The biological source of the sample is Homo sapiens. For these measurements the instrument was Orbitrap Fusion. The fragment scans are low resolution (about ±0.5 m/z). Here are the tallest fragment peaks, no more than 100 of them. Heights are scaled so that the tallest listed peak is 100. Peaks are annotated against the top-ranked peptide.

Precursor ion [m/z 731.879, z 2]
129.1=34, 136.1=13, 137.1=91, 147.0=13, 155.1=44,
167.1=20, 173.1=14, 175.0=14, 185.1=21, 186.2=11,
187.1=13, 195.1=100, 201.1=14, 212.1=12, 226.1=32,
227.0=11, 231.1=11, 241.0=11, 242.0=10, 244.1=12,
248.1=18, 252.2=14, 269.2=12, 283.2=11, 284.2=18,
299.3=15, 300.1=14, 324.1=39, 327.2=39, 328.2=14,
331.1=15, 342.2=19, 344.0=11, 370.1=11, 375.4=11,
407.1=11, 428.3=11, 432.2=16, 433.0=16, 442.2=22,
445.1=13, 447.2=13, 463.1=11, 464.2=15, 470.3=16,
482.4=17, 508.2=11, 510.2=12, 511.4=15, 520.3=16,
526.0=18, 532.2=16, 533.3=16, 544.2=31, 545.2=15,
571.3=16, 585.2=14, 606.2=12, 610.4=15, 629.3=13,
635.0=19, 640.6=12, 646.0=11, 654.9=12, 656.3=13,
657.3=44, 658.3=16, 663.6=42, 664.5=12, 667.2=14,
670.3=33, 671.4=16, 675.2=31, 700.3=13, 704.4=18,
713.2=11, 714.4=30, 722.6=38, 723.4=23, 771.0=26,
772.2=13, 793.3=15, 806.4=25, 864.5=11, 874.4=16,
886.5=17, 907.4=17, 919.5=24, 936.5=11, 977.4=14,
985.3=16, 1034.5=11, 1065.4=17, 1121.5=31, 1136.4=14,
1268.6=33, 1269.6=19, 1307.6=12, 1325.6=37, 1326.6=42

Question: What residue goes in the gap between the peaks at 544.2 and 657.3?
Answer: The step is 113.1; leucine or isoleucine (L/I) has residue mass 113.1 and matches it.

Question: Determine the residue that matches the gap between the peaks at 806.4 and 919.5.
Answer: A difference of 113.1 is observed; it matches leucine or isoleucine (L/I), residue mass 113.1.

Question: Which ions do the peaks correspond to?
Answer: 155.1 y1, 226.1 y2, 327.2 y3, 442.2 y4, 571.3 y5, 670.3 y6, 806.4 y7, 919.5 y8, 1034.5 y9, 1121.5 y10, 1268.6 y11, 635.0 y11++, 1325.6 y12, 663.6 y12++, 195.1 b2, 342.2 b3, 544.2 b5, 657.3 b6, 793.3 b7, 1136.4 b10, 137.1 y1-H2O, 324.1 b3-H2O, 874.4 b8-H2O, 167.1 a2, 722.6 p-H2O++, 658.3 b6 M+1, 671.4 y6 M+1, 1269.6 y11 M+1

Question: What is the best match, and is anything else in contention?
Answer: HGFSDIK(+8.01)VEDTAK(+8.01)
Chance of being right: 0.99

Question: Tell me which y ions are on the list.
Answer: y1, y2, y3, y4, y5, y6, y7, y8, y9, y10, y11 and y12.

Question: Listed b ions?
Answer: b2, b3, b5, b6, b7 and b10.

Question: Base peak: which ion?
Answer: Ion b2 is the peak at m/z 195.1: the first 2 residues (HG), charge 1+.